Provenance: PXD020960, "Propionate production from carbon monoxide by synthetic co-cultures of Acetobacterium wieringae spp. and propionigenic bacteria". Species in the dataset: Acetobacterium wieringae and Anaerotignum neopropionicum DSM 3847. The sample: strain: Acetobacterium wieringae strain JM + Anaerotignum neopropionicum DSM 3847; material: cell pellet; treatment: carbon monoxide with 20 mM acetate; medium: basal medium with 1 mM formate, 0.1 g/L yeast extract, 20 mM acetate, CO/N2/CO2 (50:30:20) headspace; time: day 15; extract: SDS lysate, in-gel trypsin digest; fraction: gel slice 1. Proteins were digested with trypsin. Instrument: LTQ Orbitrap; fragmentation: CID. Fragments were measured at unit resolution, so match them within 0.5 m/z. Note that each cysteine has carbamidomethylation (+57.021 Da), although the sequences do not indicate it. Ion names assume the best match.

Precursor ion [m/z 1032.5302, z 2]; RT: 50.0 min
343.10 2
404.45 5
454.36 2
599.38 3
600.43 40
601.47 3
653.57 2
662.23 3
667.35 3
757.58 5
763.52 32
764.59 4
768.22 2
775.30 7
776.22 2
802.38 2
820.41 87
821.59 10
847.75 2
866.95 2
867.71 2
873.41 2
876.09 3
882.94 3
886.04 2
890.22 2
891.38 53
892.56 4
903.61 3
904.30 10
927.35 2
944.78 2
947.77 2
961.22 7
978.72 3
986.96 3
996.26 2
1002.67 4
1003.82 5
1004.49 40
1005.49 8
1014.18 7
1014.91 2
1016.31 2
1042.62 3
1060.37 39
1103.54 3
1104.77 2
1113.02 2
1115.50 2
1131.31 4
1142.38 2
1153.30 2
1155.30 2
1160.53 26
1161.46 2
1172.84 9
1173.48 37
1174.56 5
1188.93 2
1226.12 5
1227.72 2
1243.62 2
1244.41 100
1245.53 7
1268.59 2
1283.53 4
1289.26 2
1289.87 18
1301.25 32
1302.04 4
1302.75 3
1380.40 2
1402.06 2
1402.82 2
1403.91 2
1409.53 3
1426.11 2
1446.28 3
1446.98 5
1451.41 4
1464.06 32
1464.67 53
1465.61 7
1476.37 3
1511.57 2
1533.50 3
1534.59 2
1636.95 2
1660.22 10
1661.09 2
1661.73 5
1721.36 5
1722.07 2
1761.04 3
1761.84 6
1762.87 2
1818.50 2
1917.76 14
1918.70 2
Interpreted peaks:
* 600.43 = y6
* 763.52 = y7 +Y
* 820.41 = y8 +G
* 891.38 = y9 +A
* 1004.49 = y10 +L
* 1103.54 = y11 +V
* 1160.53 = y12 +G
* 1289.87 = y13 +E
* 882.94 = y17++
* 662.23 = b6
* 775.30 = b7 +I
* 904.30 = b8 +E
* 961.22 = b9 +G
* 1060.37 = b10 +V
* 1173.48 = b11 +L
* 1244.41 = b12 +A
* 1301.25 = b13 +G
* 1464.67 = b14 +Y
* 1761.84 = b17 +PVT
* 1917.76 = b19 +GV
* 802.38 = y8-H2O
* 1283.53 = b13-H2O
* 343.10 = a4
* 601.47 = y6 13C
* 764.59 = y7 13C
* 776.22 = b7 13C
* 821.59 = y8 13C
* 892.56 = y9 13C
* 1005.49 = y10 13C
* 1161.46 = y12 13C
* 1174.56 = b11 13C
* 1245.53 = b12 13C
* 1465.61 = b14 13C
* 1762.87 = b17 13C
* 1918.70 = b19 13C
Peptide: GLEACMIEGVLAGYPVTGVK
Probability correct: 0.99
Could also be: none found
Mods: only the fixed ones
Chemical formula: C91H150N22O28S2
Precursor mass error: +1.3 ppm
Bond coverage: 12 of 19
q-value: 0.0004
Observed mass: 2063.046 Da
Order taken from the database: G1-E3, A4-M6, P15-T17, G18-V19